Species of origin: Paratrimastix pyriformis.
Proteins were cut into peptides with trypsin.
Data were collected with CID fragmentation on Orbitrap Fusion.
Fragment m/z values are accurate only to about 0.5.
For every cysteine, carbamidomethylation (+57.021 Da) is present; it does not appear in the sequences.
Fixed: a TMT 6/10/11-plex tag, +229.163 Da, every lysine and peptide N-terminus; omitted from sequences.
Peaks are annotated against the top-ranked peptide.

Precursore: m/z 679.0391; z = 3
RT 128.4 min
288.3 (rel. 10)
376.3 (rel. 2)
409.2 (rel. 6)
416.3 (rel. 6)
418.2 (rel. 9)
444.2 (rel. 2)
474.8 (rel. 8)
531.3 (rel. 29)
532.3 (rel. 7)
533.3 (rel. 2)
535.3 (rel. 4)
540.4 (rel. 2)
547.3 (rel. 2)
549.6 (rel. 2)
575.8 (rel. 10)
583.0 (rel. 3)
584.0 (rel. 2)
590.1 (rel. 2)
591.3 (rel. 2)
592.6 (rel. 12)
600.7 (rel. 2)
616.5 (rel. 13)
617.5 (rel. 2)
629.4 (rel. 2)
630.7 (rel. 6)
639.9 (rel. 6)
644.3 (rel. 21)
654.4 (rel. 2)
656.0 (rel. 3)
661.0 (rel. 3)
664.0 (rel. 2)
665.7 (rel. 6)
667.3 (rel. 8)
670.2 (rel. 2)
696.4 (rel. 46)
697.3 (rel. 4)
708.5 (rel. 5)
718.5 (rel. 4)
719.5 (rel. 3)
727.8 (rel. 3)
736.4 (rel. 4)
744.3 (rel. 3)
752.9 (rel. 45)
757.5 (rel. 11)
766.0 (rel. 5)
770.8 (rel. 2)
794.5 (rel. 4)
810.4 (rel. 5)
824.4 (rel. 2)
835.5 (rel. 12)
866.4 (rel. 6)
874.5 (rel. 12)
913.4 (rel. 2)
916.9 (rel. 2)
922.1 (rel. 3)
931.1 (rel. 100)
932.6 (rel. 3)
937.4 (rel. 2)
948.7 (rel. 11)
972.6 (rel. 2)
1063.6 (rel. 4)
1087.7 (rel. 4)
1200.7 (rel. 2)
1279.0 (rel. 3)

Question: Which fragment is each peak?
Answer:
* 288.3 = y2
* 416.3 = y3
* 531.3 = y4
* 644.3 = y5
* 757.5 = y6
* 972.6 = y8
* 1087.7 = y9
* 1200.7 = y10
* 535.3 = b3
* 736.4 = b6
* 835.5 = b7
* 418.2 = b7^2
* 948.7 = b8
* 474.8 = b8^2
* 1063.6 = b9
* 575.8 = b10^2
* 639.9 = b11^2
* 696.4 = b12^2
* 752.9 = b13^2
* 874.5 = b15^2
* 931.1 = b16^2
* 718.5 = b6-H2O
* 592.6 = b4 or y10-NH3^2
* 532.3 = y4 13C

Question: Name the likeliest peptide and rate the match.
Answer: SFAGGSVIDSQLIDQIR (prob. 0.99)

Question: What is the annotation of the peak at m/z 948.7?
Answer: Assignment for m/z 948.7: b8, i.e. the first 8 residues (SFAGGSVI), charge 1+.

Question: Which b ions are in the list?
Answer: b3, b6, b7, b8, b9, b10, b11, b12, b13, b15 and b16.

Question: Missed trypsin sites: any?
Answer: Missed cleavages: none.